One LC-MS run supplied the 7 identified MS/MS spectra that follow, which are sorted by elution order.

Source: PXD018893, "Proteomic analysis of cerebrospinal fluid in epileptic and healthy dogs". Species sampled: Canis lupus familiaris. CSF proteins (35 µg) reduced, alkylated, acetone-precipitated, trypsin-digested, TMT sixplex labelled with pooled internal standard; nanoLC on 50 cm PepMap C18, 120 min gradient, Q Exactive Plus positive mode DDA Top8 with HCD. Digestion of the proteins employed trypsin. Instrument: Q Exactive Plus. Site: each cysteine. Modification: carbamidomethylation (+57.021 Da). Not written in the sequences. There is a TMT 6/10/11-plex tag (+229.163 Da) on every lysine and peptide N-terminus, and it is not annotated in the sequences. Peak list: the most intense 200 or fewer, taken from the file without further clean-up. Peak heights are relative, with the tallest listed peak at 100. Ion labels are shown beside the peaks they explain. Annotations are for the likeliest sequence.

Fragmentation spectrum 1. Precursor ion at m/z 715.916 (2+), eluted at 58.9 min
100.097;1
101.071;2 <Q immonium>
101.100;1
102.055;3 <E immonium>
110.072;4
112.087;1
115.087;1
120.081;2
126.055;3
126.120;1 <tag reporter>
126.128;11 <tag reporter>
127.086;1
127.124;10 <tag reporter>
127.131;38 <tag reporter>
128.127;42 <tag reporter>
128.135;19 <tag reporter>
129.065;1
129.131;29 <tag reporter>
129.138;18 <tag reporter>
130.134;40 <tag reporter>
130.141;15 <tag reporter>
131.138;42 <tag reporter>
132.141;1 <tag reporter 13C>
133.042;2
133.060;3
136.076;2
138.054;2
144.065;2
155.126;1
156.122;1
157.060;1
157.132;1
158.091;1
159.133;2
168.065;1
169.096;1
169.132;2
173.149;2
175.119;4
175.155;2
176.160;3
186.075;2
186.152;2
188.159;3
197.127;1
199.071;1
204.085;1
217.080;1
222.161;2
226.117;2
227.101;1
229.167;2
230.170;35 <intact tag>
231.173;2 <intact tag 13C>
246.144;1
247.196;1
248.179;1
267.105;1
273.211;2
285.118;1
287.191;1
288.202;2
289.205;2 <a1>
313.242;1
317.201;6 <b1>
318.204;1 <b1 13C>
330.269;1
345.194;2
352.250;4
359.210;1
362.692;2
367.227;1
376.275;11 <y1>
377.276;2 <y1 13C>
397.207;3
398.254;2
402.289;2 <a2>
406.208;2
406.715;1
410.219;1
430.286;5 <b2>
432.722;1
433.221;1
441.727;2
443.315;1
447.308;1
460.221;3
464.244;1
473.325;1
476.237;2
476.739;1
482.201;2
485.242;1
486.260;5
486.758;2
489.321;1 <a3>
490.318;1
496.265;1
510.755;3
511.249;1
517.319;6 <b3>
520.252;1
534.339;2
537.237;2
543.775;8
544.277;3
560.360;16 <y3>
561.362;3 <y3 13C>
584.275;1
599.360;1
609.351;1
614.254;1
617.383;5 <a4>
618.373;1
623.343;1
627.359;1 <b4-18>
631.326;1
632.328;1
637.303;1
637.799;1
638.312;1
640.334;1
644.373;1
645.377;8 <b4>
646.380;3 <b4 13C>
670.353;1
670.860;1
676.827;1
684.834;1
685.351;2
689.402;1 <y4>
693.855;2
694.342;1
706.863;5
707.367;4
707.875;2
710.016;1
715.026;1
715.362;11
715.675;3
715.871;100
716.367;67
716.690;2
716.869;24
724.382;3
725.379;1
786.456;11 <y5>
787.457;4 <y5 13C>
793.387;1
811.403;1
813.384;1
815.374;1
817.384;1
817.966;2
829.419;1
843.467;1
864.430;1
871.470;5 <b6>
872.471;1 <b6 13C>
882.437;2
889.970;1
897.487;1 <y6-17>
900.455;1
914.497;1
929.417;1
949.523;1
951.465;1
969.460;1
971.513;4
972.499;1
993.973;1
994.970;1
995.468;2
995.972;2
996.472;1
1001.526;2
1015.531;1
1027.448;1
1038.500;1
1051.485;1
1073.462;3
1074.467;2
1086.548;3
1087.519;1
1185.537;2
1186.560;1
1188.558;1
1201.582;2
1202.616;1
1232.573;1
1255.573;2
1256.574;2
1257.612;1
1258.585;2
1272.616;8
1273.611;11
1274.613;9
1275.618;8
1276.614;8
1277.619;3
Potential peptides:
1. SLSQPEPSK	0.98
PTMs: only the fixed ones
Order taken from the database: P7-S8

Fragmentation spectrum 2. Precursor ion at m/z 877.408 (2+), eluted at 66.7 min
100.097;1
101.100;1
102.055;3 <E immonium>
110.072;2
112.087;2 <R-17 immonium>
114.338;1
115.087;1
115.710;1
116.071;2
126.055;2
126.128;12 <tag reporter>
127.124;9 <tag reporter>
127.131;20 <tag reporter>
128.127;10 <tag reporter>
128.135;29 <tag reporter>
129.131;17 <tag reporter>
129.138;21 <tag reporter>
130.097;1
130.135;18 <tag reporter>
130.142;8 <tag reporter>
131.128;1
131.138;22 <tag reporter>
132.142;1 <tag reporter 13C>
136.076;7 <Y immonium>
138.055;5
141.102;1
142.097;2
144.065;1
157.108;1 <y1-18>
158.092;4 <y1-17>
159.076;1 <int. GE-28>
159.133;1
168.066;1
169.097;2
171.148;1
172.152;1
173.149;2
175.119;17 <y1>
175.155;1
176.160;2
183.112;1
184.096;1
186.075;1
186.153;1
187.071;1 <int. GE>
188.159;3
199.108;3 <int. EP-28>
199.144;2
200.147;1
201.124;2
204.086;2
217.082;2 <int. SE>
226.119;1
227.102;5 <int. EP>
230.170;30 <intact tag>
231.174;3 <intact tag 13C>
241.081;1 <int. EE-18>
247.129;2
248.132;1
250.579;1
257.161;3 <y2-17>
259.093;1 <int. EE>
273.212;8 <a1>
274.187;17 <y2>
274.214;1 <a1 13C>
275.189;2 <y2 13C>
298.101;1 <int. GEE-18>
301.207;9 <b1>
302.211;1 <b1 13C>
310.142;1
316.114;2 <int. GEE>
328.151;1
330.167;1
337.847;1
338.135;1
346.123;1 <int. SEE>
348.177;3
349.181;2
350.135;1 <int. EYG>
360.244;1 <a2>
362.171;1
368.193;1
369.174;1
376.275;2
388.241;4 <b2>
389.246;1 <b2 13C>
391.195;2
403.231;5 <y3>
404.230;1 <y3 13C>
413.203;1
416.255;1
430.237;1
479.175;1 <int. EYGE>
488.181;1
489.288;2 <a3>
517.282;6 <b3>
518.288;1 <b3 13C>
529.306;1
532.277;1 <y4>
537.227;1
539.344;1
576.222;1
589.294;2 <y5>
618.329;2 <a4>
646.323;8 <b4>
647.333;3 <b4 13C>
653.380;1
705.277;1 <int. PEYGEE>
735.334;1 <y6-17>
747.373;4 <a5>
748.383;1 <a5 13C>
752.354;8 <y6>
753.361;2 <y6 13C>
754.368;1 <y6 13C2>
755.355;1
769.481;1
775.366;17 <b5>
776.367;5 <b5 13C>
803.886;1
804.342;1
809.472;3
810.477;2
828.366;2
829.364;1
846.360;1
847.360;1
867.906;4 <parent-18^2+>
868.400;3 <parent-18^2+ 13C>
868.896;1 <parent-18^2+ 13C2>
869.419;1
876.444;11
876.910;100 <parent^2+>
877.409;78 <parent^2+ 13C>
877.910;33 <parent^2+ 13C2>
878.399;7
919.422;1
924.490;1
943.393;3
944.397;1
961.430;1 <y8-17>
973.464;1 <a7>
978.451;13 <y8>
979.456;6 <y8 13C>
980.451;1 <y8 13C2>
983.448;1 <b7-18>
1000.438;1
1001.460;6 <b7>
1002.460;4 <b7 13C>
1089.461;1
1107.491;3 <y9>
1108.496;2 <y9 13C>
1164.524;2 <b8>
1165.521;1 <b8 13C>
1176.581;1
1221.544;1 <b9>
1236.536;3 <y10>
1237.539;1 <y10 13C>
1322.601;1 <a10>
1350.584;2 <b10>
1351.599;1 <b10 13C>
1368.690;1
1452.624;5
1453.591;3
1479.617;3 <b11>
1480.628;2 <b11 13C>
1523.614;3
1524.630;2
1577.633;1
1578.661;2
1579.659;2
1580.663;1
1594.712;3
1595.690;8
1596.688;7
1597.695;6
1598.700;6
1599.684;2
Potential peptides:
1. ASEEEPEYGEEVR selected as M+1	0.99
PTMs: only the fixed ones
Order taken from the database: P6-E7

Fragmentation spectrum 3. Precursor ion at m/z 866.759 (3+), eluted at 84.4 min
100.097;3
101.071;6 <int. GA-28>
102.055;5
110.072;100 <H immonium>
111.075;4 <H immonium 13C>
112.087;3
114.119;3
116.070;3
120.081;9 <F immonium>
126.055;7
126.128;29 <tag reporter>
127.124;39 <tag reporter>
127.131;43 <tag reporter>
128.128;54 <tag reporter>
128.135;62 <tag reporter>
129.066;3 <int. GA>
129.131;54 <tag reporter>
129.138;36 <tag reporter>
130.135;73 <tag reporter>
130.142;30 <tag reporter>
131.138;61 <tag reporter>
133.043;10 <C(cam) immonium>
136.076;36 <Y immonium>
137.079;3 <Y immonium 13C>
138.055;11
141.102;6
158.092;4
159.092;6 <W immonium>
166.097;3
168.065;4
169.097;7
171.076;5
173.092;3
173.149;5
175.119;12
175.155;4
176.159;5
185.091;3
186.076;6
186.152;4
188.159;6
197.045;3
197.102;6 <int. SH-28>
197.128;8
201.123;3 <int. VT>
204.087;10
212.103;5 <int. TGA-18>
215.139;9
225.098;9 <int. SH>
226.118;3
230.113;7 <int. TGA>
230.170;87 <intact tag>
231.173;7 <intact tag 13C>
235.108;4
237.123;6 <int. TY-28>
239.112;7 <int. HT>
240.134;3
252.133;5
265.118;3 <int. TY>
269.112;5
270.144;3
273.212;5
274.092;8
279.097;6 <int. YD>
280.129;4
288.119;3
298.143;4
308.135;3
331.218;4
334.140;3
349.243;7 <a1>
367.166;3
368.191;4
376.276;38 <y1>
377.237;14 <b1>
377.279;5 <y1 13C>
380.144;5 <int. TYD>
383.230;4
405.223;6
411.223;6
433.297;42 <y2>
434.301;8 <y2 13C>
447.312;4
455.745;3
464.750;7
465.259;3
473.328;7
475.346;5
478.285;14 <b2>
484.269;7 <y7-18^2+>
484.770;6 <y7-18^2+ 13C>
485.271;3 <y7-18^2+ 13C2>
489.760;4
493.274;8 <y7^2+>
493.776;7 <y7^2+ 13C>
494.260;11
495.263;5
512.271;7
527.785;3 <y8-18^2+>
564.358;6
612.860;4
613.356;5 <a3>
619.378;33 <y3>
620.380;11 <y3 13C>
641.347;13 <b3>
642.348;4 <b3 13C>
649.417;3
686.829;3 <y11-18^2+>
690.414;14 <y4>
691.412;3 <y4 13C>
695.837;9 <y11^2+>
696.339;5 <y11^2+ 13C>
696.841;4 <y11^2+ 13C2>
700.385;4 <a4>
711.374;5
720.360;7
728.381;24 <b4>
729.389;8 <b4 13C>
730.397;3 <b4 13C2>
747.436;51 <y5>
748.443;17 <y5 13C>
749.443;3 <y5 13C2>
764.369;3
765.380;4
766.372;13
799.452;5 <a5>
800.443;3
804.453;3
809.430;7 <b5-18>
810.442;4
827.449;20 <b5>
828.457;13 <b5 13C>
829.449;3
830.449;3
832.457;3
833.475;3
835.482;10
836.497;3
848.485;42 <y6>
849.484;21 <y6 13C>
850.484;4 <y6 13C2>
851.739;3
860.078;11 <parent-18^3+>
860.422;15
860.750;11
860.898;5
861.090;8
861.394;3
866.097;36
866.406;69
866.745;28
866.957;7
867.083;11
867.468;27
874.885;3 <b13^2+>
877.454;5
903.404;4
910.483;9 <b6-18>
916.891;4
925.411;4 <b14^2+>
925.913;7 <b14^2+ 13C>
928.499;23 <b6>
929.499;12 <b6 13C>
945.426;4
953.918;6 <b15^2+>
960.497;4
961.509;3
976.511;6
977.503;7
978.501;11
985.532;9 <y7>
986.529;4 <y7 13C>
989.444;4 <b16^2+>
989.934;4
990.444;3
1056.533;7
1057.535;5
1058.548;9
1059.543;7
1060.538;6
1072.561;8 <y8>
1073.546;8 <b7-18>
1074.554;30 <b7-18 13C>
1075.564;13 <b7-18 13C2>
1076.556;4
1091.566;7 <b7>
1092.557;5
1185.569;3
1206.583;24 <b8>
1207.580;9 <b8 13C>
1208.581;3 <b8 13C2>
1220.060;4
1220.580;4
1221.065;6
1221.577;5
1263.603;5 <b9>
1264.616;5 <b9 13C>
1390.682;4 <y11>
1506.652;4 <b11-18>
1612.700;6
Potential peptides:
1. FTYSVTYDGCTSHTGAWGK selected as M+2	0.99
PTMs: only the fixed ones
Order taken from the database: C10-T11

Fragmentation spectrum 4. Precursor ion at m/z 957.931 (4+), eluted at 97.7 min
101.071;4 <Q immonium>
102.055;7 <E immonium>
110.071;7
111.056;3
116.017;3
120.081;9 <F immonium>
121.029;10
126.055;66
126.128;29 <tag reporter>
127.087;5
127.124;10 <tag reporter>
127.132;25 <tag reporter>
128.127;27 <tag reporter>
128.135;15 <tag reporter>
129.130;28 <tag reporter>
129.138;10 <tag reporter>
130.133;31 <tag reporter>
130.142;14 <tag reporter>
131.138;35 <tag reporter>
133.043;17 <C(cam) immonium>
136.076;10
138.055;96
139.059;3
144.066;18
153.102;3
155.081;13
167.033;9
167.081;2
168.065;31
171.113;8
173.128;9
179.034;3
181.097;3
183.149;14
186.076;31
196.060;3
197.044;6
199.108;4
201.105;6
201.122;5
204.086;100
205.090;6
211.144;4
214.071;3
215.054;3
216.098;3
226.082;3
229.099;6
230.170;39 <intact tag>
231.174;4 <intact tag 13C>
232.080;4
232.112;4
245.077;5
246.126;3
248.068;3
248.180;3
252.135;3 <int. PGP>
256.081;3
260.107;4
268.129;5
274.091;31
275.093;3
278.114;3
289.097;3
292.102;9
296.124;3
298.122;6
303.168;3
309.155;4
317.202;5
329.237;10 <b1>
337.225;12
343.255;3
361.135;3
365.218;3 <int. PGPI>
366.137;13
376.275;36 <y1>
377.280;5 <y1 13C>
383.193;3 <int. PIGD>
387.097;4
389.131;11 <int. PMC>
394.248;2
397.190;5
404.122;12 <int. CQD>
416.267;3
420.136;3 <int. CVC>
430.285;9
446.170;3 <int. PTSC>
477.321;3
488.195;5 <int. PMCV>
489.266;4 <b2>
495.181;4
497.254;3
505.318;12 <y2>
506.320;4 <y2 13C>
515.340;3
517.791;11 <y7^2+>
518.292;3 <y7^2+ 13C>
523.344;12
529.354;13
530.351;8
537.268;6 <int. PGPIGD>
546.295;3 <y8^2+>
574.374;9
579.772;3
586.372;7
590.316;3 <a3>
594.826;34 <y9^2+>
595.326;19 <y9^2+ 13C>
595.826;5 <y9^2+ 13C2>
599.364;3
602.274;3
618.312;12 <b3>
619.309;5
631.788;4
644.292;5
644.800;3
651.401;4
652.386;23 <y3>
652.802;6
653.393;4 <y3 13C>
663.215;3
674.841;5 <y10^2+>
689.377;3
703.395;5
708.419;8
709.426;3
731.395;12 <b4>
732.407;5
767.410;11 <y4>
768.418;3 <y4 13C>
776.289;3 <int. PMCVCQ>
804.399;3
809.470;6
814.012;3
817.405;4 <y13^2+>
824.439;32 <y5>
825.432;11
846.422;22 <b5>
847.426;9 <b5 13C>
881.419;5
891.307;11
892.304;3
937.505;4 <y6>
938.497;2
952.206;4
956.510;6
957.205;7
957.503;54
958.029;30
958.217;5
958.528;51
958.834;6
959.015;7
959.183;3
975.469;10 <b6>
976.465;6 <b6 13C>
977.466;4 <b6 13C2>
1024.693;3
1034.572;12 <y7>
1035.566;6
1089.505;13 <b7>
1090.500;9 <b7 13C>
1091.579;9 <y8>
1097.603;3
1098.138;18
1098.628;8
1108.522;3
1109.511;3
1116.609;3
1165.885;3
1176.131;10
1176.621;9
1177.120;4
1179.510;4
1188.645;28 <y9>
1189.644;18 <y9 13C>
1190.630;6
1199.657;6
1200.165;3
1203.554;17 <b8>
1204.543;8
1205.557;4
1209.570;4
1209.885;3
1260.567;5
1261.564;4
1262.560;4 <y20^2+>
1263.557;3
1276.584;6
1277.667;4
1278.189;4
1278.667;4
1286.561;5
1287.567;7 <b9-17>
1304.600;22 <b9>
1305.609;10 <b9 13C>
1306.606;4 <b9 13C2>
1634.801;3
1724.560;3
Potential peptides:
1. VCELDENNTPMCVCQDPTSCPGPIGDFEK selected as M+1	0.95
PTMs: only the fixed ones
Order taken from the database: P10-D16, P17-S19

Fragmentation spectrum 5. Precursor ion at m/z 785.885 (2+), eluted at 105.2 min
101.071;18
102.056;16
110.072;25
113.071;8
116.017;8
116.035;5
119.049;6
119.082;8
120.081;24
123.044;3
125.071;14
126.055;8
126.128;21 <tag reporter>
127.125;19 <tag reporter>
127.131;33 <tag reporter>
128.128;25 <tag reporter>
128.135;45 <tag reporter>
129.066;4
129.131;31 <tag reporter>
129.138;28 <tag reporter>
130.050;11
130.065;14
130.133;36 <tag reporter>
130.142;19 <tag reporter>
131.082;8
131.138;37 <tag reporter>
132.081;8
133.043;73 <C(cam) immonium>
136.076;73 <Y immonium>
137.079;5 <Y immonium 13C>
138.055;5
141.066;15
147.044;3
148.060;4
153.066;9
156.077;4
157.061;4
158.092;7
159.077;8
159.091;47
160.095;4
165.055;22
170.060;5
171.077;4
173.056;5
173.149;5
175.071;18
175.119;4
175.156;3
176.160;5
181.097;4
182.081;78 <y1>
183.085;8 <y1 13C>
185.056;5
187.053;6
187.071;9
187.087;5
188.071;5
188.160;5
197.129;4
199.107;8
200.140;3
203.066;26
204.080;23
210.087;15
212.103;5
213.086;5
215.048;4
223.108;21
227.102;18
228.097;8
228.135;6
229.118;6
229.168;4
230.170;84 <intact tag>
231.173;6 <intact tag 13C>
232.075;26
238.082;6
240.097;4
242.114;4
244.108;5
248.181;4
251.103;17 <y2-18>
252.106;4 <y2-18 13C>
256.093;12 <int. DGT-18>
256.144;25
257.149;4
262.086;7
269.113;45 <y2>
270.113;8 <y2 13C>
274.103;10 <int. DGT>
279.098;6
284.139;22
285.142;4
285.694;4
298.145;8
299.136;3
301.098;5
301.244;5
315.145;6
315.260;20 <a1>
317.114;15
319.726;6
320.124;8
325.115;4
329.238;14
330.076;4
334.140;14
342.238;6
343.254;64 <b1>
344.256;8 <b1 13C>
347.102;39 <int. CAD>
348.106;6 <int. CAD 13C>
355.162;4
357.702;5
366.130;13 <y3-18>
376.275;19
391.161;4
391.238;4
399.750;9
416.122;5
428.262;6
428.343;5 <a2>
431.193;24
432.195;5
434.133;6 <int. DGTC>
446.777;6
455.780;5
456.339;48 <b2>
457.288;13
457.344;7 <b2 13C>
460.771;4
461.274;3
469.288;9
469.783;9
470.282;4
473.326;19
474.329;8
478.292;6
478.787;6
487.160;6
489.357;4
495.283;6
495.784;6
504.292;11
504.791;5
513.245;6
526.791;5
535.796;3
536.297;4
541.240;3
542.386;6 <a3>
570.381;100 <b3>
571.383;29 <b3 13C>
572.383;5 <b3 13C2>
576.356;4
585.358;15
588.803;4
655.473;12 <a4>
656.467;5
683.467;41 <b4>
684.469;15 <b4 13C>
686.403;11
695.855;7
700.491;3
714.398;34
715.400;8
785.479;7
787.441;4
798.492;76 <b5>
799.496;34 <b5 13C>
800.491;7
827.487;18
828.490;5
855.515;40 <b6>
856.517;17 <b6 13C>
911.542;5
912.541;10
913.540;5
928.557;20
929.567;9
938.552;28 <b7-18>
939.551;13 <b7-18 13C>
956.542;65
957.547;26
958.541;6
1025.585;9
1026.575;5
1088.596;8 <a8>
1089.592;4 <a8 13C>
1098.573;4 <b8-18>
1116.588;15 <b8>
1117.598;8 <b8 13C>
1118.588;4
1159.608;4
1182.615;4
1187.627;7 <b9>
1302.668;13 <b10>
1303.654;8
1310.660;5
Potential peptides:
1. LLNLDGTCADSY	0.99
PTMs: only the fixed ones
Order taken from the database: T7-C8

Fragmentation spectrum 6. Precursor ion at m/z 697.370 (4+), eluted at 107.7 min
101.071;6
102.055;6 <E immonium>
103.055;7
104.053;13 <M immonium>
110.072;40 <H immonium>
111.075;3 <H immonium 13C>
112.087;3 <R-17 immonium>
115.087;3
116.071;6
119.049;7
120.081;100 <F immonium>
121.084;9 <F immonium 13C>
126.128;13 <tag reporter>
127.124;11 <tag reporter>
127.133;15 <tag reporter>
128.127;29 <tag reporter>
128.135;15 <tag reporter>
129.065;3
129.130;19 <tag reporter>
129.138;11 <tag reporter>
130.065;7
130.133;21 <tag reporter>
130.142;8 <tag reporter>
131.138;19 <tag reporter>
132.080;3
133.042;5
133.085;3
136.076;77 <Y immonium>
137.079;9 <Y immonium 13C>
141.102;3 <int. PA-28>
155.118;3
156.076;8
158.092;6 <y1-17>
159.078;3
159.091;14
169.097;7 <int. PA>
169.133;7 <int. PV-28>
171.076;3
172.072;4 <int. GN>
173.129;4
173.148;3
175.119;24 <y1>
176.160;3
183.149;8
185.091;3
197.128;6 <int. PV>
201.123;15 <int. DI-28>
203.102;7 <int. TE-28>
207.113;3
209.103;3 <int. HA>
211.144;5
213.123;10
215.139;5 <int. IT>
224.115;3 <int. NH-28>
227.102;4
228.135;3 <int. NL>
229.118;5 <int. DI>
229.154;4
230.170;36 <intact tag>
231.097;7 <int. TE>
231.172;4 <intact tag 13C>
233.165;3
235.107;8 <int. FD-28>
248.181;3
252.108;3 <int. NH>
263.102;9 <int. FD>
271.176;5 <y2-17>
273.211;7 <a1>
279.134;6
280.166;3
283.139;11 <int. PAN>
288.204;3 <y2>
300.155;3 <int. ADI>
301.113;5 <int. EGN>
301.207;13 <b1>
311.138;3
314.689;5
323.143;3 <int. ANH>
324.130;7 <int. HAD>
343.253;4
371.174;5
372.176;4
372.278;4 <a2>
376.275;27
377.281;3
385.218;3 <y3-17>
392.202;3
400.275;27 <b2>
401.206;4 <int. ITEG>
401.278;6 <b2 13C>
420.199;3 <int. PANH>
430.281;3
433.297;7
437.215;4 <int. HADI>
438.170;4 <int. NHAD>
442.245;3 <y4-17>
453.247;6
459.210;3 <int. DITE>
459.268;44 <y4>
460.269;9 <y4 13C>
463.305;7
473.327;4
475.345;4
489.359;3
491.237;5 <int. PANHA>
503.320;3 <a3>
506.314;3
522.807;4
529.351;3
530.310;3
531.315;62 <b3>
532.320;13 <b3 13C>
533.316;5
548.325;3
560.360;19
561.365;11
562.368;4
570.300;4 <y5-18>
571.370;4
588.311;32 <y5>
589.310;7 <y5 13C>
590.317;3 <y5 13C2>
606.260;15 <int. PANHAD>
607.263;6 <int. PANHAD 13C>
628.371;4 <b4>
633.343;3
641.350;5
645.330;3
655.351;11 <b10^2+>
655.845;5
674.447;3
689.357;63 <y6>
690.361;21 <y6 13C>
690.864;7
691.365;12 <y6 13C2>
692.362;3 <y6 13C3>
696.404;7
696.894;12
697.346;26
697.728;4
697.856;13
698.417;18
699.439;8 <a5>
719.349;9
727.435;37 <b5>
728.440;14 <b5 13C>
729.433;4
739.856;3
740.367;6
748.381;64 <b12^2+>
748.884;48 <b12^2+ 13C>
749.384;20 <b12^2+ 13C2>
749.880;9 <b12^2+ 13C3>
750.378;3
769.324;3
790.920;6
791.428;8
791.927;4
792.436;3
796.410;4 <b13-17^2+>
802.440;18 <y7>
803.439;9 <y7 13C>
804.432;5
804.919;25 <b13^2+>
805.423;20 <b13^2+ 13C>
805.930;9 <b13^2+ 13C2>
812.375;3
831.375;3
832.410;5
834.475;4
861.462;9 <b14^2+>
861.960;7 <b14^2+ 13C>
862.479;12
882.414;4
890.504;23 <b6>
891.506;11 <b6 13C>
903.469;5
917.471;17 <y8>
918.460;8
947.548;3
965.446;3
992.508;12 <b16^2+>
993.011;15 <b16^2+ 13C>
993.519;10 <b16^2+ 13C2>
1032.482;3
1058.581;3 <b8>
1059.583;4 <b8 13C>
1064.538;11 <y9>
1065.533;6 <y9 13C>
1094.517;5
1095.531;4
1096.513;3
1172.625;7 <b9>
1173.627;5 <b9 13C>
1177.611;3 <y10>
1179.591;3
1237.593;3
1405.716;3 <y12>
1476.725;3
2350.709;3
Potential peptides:
1. AVMPVYPANHADIIFDITEGNLR selected as M+1	0.99
PTMs: only the fixed ones
Order taken from the database: P7-A8, G20-N21

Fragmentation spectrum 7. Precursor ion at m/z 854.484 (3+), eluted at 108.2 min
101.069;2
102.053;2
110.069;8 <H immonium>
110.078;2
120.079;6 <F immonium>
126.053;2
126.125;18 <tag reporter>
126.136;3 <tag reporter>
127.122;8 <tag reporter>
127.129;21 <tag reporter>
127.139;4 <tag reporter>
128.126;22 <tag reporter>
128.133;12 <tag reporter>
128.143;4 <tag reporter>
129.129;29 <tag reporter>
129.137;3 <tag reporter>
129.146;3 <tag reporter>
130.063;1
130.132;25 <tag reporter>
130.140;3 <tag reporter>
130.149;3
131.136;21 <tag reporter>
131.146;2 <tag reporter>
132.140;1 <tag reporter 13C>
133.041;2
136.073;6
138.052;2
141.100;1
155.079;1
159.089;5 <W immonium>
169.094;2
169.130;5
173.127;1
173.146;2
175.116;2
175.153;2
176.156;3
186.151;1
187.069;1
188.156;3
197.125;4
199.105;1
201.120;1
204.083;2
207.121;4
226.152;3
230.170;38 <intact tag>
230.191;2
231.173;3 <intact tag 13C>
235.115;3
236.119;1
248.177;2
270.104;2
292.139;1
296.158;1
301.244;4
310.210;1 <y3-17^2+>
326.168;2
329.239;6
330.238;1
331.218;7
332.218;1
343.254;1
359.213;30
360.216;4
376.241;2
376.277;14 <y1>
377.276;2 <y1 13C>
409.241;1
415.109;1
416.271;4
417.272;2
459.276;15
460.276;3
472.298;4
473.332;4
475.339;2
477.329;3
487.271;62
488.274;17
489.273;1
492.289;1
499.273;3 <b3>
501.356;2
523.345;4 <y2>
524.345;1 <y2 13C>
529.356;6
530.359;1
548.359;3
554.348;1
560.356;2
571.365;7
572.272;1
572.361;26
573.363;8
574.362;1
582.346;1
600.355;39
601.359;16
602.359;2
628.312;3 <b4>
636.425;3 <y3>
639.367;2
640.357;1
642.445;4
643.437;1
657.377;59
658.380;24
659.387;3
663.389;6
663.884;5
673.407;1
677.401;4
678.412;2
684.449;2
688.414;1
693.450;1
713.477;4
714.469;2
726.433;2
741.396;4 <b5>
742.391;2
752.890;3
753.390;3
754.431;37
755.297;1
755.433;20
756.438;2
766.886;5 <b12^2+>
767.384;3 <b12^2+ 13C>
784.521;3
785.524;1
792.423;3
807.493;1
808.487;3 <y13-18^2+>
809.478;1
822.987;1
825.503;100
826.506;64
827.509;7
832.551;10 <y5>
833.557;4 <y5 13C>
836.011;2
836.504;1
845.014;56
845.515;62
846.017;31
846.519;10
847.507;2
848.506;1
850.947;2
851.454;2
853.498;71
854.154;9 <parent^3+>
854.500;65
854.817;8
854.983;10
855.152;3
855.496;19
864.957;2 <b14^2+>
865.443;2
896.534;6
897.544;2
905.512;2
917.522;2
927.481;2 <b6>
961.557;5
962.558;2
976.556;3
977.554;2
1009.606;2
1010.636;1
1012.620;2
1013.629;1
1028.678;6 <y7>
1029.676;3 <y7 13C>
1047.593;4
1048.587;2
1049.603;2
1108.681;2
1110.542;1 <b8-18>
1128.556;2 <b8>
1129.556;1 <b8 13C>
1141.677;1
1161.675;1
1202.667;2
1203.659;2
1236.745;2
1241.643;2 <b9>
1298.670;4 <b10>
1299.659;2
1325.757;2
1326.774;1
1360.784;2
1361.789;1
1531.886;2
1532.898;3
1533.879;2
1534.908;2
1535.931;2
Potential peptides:
1. GPDELWNSLGPHPVPVIFK selected as M+1	0.90
PTMs: only the fixed ones
Order taken from the database: G1-D3, N7-S8, P11-H12, P13-V14, P15-V16